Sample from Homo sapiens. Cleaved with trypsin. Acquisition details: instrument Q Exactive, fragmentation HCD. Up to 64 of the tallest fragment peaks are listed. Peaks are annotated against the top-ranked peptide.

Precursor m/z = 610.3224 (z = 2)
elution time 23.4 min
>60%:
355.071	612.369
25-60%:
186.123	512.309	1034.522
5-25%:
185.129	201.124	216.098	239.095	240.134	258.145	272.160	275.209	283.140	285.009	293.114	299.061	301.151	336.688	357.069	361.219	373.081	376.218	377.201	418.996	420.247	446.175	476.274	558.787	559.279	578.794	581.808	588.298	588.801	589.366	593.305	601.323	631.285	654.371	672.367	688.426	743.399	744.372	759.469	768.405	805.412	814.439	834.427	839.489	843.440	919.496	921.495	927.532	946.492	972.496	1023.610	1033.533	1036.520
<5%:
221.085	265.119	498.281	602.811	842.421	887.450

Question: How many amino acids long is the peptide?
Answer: The peptide has 11 residues.

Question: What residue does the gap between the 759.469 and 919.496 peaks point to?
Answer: The match is cysteine (C) with carbamidomethylation: gap 160.027, residue mass 160.031.

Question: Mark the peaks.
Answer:
186.123 b2
258.145 y2-H2O
283.140 b3-H2O
301.151 b3
377.201 y3
476.274 y4
581.808 y10 2+
589.366 y5
601.323 precursor-H2O 2+
631.285 b6
688.426 y6
744.372 b7
759.469 y7
843.440 b8
919.496 y8
1034.522 y9

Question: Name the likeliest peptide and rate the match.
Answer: GKDC[Carbamidomethyl]AVIVTQ[Deamidated]K, 98%

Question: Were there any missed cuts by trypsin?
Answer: The peptide has 1, after K2.